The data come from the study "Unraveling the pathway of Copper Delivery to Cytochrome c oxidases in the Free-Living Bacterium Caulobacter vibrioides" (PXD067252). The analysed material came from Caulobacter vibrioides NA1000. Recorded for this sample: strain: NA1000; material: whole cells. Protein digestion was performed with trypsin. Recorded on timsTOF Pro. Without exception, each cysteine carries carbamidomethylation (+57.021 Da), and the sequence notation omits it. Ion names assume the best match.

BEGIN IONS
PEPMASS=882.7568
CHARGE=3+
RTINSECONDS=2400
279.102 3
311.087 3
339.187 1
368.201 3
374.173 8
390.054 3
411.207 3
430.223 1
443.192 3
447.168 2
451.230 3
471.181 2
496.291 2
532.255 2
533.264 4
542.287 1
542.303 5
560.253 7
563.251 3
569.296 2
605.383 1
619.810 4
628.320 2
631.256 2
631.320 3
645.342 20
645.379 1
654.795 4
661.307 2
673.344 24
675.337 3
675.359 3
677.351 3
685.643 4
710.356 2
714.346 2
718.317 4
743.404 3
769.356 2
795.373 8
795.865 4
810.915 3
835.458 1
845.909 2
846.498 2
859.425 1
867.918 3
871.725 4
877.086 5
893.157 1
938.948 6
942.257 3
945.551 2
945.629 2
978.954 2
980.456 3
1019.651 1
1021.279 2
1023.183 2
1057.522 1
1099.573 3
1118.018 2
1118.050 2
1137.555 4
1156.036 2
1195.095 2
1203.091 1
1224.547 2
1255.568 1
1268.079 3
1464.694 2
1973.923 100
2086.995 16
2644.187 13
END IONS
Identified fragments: {"859.425": "y7", "430.223": "y7++", "795.373": "y14++", "938.948": "y17++", "1973.923": "y18", "2086.995": "y19", "374.173": "b3", "560.253": "b4", "673.344": "b5", "1057.522": "b9", "978.954": "y18-NH3++", "532.255": "a4", "645.342": "a5", "877.086": "prec-NH3+++", "447.168": "int. MEW", "569.296": "int. PSTVPS"}
Putative peptide: LMEWLPSTVPSDDQTSIVHGDYR
Est. probability: 90%
PTMs: none
Formula: C116H176N30O39S
Calculated monoisotopic mass: 2645.2432 Da
Share of listed intensity explained: 57%
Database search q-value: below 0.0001
Protein: Phosphotransferase family protein (CCNA_00301, A0A0H3C4Z9)
Protein positions: 202-224
Precursor neutral mass: 2645.249 Da
Stretches of unproven order: L1-E3, S7-V9, P10-S16, I17-R23